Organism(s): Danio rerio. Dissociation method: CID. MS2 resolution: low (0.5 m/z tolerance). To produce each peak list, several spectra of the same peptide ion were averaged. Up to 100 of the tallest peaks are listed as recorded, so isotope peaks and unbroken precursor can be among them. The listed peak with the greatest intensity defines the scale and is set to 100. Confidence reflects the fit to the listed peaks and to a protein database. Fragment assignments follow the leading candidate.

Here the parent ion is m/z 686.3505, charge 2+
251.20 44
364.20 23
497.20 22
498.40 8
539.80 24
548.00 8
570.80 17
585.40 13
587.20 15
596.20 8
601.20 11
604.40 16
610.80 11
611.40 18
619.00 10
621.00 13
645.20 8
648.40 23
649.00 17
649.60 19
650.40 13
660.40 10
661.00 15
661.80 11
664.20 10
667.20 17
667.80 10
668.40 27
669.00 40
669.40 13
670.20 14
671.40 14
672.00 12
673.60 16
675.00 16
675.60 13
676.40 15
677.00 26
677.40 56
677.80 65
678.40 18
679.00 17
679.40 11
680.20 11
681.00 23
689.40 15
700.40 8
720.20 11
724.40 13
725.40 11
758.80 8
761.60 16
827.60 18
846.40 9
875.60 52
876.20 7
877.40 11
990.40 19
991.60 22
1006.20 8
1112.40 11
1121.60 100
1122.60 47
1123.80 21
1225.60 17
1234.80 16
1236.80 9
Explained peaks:
- y(6), 648.40
- y(7), 761.60
- y(8), 875.60
- y(10), 1121.60
- y(11), 1234.80
- b(2), 251.20
- b(4), 497.20
- b(5), 611.40
- b(6), 724.40
- b(11), 1225.60
- b(3)-H2O, 364.20
- b(10)-H2O++, 548.00
- p-H2O++, 677.80
- b(4) M+1, 498.40
- y(10) M+1, 1122.60
Likeliest peptide: HLMDNLGTETLK
How sure: 99%
Not ruled out: none found
PTMs: none
Molecular formula: C58H98N16O20S
Calculated mass: 1370.6864 Da
Taxon: Danio rerio